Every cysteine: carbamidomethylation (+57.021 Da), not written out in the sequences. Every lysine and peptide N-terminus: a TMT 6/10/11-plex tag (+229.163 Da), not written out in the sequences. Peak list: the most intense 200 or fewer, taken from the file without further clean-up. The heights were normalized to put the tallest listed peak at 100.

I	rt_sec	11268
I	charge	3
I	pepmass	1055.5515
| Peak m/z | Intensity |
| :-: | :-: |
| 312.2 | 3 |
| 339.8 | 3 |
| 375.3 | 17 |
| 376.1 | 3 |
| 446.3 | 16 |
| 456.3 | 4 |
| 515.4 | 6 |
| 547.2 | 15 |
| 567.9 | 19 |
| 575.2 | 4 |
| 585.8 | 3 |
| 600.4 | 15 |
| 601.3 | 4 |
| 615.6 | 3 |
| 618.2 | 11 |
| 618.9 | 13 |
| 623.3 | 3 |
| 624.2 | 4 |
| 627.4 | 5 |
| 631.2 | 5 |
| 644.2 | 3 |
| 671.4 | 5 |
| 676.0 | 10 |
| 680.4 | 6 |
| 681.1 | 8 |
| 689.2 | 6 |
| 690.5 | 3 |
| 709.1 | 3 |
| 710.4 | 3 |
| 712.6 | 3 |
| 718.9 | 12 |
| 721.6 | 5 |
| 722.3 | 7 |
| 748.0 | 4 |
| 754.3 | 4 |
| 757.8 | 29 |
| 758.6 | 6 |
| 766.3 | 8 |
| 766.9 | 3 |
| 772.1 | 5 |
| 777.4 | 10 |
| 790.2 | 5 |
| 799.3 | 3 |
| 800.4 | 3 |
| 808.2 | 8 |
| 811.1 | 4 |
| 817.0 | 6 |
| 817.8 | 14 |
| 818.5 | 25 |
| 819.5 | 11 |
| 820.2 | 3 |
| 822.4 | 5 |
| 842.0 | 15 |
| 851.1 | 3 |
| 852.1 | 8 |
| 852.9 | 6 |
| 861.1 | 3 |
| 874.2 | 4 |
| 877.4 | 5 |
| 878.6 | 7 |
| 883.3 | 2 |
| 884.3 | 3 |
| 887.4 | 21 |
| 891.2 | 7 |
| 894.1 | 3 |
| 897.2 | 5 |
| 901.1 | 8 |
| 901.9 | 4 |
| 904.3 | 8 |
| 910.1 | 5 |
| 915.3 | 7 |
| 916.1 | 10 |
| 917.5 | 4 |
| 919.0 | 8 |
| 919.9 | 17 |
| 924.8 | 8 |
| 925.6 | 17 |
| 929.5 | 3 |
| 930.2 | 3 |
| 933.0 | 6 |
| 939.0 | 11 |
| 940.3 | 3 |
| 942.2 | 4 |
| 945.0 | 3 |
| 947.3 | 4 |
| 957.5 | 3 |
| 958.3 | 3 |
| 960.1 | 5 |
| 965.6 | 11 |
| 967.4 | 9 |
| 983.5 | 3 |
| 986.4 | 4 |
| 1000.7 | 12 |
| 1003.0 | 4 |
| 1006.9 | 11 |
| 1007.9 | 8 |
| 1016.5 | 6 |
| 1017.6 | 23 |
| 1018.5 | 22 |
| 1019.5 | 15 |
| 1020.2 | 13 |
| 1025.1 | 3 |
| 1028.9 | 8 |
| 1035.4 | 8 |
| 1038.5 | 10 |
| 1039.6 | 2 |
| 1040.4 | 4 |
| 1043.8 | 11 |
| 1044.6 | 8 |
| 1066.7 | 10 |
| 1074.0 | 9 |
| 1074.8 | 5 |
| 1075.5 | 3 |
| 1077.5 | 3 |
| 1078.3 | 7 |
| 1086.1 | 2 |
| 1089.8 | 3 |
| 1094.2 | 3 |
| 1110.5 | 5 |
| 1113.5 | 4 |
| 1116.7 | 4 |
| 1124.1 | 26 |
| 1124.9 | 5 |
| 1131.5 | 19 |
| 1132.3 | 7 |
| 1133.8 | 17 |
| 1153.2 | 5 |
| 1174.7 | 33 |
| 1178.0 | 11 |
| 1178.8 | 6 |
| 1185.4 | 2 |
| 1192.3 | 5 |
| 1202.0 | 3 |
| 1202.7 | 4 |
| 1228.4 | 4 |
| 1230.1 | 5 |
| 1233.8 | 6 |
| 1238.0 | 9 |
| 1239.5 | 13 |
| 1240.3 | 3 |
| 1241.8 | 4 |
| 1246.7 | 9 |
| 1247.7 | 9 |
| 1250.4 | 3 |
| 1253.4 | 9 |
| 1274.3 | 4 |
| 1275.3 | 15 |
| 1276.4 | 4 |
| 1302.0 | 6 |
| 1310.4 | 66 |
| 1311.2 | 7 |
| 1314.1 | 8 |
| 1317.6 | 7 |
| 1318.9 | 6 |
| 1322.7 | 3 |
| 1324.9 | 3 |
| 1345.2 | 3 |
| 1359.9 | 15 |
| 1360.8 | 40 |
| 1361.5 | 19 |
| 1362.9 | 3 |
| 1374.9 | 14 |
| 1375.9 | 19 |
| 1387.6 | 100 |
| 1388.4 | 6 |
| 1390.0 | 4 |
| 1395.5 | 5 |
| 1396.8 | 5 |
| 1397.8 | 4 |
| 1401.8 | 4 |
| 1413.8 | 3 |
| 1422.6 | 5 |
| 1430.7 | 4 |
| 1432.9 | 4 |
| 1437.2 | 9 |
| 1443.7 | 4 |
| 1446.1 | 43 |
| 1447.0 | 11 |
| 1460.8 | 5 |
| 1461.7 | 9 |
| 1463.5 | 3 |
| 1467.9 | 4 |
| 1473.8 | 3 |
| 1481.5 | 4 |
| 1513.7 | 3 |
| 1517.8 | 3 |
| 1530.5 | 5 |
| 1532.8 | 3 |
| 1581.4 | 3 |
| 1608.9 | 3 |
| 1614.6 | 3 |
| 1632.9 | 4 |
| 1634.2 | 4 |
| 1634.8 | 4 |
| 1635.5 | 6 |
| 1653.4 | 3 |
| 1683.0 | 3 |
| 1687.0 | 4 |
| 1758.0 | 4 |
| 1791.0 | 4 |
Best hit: LADM(ox)AAEEGLLTATSAGWLVTEAATAVTR (99%)
Modifications: oxidation on M4 | Formula: C134[13C]4H227N34[15N]O47S | Calculated monoisotopic mass: 3163.6274 Da | Mass error: +1.7 ppm | Share of listed intensity explained: 17% | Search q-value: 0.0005 | Source protein: Narbonolide/10-deoxymethynolide synthase PikA1 (PAPYR_8948, A0ABQ8U9J5) | Position in protein: 4181-4209 | Measured neutral mass: 3163.633 Da
Marked peaks: y3 = 375.3, y3 isotope = 376.1, y4 = 446.3, y5 = 547.2, y6-H2O = 600.4, y6 = 618.2, y16^2+ = 817.8, y8 or b6 = 818.5, b17^2+ = 924.8, b18^2+ = 1017.6, b19^2+ = 1074.0, y11 = 1131.5, b10 = 1246.7, b10 isotope = 1247.7, y13 = 1374.9, y14 = 1446.1, y14 isotope = 1447.0, b12 = 1460.8, y15 = 1532.8, b14 = 1632.9, b16 = 1791.0

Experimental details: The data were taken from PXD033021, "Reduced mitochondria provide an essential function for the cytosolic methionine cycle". The sample originates from Paratrimastix pyriformis. Conditions of this sample: material: cells; tmt channels: differential centrifugation subcellular fractions (LOPIT). Protein cleavage by trypsin. Which instrument and fragmentation? Orbitrap Fusion and CID. Fragment tolerance: 0.5 m/z.